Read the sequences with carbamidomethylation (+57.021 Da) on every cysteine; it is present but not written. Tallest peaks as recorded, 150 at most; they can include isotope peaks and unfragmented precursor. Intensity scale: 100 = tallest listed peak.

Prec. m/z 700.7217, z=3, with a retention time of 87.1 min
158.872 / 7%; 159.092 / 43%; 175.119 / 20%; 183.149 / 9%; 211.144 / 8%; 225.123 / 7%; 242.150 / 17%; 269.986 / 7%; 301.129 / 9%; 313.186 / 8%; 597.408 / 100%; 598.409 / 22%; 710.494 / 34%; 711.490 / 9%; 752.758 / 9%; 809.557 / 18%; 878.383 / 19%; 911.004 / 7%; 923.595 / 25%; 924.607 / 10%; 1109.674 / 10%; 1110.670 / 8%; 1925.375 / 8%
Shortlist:
1. LQAASEYDIWNVIPIVIR (0.99)
Mods: none
Formula: C98H154N24O27
Calculated mass: 2099.1415 Da
Backbone bonds with an ion: 9 of 17
Protein: Nephrocystin 3-like N-terminal domain-containing protein (ASPBRDRAFT_162737, A0A1L9U5M6)
Location: 299-316
Organism: Aspergillus brasiliensis
Assigned peaks:
- immonium W, 159.092
- y1, 175.119
- int. IP-CO, 183.149
- int. IP, 211.144
- b2-NH3, 225.123
- b2, 242.150
- int. WN, 301.129
- b3, 313.186
- y5, 597.408
- y5 iso1, 598.409
- y6, 710.494
- y7, 809.557
- b8, 878.383
- y8, 923.595
- y8 iso1, 924.607
- y9, 1109.674
- y9 iso1, 1110.670

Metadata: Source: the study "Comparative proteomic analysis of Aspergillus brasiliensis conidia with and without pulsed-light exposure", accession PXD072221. The analysed material came from Aspergillus brasiliensis CBS 101740. Sample details: strain: CBS 101740; material: conidia; treatment: untreated control; dose: 0 J/cm2. The digest was prepared with trypsin. The instrument in this experiment was Q Exactive HF.